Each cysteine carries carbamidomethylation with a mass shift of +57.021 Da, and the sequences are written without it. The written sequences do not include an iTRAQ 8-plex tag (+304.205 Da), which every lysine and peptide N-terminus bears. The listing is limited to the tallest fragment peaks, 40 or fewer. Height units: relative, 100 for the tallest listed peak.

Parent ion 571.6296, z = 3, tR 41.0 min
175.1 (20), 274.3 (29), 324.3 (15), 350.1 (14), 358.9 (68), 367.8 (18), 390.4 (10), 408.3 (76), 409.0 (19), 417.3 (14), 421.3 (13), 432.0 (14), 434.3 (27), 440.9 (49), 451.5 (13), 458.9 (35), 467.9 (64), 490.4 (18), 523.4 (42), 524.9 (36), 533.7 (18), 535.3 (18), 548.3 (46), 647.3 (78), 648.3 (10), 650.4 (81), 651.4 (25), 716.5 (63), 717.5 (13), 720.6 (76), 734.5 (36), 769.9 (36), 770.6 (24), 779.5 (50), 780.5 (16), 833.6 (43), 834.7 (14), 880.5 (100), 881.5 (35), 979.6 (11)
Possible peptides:
1. ENVSVTEDNFVR (99%)
Elemental formula: C66[13C]7H117N20[15N]O26
Theoretical neutral mass: 1711.8684 Da
Error: -0.8 ppm
Intensity explained: 74%
Cleavages seen: 11 of 11
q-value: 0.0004
Neutral mass: 1711.867 Da
Residues the ladder does not order: none
Assigned peaks: y1+ at 175.1 | y2+ at 274.3 | y3+ at 421.3 | y4+ at 535.3 | y5+ at 650.4 | y6+ at 779.5 | y6++ at 390.4 | y7+ at 880.5 | y7++ at 440.9 | y8+ at 979.6 | y8++ at 490.4 | y9++ at 533.7 | b1+ at 434.3 | b2+ at 548.3 | b3++ at 324.3 | b4+ at 734.5 | b4++ at 367.8 | b5+ at 833.6 | b6++ at 467.9 | b10++ at 720.6 | b11++ at 769.9 | y7-H2O++ at 432.0 | b4-H2O+ at 716.5 | b6-H2O++ at 458.9 | b7-H2O++ at 523.4 | y5+ isotope at 651.4 | y6+ isotope at 780.5 | b5+ isotope at 834.7 | y7+ isotope at 881.5

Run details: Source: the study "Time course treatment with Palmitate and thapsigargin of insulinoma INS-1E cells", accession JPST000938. Sample: Rattus rattus. Sample conditions: material: INS-1E insulinoma cells; strain: INS-1E. The digesting enzyme was trypsin. Spectra were acquired by CID fragmentation; the instrument was LTQ Orbitrap Velos. Expect fragment mass errors of up to 0.5 m/z.